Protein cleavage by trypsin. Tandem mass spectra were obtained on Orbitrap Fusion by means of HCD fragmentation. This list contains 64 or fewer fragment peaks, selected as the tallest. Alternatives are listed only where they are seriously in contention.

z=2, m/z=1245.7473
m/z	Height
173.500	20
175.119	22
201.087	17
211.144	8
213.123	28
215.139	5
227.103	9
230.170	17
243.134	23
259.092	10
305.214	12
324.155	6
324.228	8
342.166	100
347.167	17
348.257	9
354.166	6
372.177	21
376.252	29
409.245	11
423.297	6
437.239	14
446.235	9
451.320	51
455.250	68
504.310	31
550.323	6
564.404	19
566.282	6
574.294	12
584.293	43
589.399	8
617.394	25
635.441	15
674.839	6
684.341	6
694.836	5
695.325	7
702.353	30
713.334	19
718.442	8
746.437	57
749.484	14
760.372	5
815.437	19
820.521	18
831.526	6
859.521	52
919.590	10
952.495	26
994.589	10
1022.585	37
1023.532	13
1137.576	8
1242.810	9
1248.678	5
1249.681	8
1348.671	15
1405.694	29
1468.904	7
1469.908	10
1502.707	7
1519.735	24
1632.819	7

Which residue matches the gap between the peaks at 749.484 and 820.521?
Gap 71.037: alanine (A), residue mass 71.037.

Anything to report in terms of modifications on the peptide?
Yes, namely a TMTpro tag on the N-terminus and a TMTpro tag on K17.

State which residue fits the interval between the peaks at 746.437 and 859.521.
The spacing comes out at 113.084. That corresponds to leucine or isoleucine (L/I), residue mass 113.084.

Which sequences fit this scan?
1. (+304.21)-AQLELYPEPLLVANAIK(+304.21): 99%

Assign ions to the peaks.
m/z 305.214: tag ion
m/z 324.155: int PEP
m/z 324.228: int PLL
m/z 348.257: a1+
m/z 376.252: b1+
m/z 423.297: int PLLV
m/z 437.239: int PEPL
m/z 451.320: y1+
m/z 504.310: b2+
m/z 550.323: int PEPLL
m/z 564.404: y2+
m/z 589.399: a3+
m/z 617.394: b3+
m/z 635.441: y3+
m/z 718.442: a4+
m/z 746.437: b4+
m/z 749.484: y4+
m/z 820.521: y5+
m/z 831.526: a5+
m/z 859.521: b5+
m/z 919.590: y6+
m/z 994.589: a6+
m/z 1022.585: b6+
m/z 1242.810: y9+
m/z 1248.678: b8+
m/z 1249.681: b8+ M+1
m/z 1468.904: y11+
m/z 1469.908: y11+ M+1

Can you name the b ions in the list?
b1, b2, b3, b4, b5, b6 and b8.

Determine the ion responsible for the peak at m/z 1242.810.
The signal at m/z 1242.810 corresponds to y9+, namely the last 9 residues (PLLVANAIK), charge 1+.